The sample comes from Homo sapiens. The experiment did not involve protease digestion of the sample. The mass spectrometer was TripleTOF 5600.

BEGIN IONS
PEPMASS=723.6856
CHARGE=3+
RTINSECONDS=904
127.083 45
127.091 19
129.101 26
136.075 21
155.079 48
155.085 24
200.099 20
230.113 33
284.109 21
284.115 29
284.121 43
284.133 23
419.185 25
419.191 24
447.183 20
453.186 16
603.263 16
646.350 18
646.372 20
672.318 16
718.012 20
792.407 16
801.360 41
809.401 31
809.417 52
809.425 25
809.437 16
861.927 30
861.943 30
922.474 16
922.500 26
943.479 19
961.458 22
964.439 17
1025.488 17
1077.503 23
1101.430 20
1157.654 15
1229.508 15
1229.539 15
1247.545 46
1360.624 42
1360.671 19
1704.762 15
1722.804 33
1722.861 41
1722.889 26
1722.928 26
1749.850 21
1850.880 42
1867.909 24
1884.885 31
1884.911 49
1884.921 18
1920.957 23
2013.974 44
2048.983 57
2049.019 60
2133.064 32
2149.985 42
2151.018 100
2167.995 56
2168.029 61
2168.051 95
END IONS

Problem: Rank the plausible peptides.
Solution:
1. GPEYWDRNTQIYKAQAQT (confidence 0.99)

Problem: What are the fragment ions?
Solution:
809.417  y7
155.079  b2
1247.545  b10
127.083  a2
284.121  b3
1360.624  b11
1850.880  b15
1722.861  y14
230.113  y2-H2O
1722.804  b14
861.927  b14(2+)
922.500  y8
1867.909  y15-H2O
419.191  a4
961.458  b16(2+)
136.075  imm(Y)
447.183  b4
718.012  precursor-NH3(3+)
943.479  y15(2+)
646.350  y6
1025.488  b17(2+)
672.318  b11-NH3(2+)
792.407  y7-NH3
1704.762  b14-H2O
1229.539  b10-H2O

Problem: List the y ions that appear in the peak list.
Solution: y6, y7, y8, y14 and y15.

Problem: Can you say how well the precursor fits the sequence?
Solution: Using the theoretical m/z of 723.6835, one obtains an error of +2.9 ppm.